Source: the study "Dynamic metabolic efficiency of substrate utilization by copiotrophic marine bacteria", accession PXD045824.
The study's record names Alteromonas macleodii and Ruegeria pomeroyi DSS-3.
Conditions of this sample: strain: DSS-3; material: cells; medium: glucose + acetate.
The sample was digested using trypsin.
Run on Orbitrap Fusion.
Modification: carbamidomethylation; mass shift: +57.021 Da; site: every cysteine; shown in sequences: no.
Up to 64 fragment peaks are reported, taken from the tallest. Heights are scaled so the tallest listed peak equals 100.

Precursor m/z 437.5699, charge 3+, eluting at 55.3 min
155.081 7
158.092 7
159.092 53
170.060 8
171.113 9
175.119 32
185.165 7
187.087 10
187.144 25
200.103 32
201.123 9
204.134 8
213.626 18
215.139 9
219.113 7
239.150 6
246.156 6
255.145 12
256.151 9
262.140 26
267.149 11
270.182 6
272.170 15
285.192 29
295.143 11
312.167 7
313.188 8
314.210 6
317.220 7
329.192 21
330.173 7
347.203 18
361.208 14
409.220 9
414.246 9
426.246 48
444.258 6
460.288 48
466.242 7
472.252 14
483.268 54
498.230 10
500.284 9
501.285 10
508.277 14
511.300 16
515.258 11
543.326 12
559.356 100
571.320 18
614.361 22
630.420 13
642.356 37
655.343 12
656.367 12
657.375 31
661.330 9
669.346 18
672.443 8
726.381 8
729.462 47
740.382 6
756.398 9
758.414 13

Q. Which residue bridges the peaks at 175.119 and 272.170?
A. The observed gap, 97.051, agrees with the residue mass of proline (P), 97.053.

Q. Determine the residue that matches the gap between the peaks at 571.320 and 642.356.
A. It works out to 71.036, which fits alanine (A) (residue mass 71.037).

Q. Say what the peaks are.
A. 158.09 y1-NH3, 159.09 imm W, 175.12 y1, 213.63 y4++, 239.15 b2-NH3, 255.15 y2-NH3, 272.17 y2, 312.17 y3-NH3, 329.19 y3, 409.22 y4-NH3, 426.25 y4, 444.26 a4, 466.24 y5-NH3, 472.25 b4, 483.27 y5, 543.33 a5, 571.32 b5, 614.36 a6, 642.36 b6, 669.35 y6, 740.38 y7

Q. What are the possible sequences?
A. VRDTVAWGPGPR
Chance of being right: 0.99